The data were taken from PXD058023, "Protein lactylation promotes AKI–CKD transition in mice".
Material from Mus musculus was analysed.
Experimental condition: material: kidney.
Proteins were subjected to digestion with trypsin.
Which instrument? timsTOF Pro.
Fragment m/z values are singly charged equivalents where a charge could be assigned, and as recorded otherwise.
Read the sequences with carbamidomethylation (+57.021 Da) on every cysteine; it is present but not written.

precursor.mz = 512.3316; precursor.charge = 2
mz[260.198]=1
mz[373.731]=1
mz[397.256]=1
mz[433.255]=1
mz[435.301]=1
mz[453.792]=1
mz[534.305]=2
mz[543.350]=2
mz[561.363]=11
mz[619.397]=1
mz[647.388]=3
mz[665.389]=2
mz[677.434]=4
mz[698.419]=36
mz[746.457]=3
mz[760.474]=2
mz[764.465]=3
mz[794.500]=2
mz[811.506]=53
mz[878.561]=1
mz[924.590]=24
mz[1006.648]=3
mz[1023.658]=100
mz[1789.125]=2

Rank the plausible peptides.
VLLHK(hib)SLK
Certainty: very likely

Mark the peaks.
260.20 y2
373.73 b6-H2O++
397.26 y6-H2O++
453.79 y7-H2O++
543.35 y4-H2O
561.36 y4
677.43 b5
698.42 y5
746.46 b6-H2O
764.47 b6
811.51 y6
924.59 y7
1023.66 precursor

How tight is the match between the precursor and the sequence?
The error is -0.2 ppm, given a calculated m/z of 512.3317.

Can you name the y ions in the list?
y2, y4, y5, y6 and y7.

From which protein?
Neuropilin-1 (Nrp1, P97333), residues 768 to 775.

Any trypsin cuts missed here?
There are none.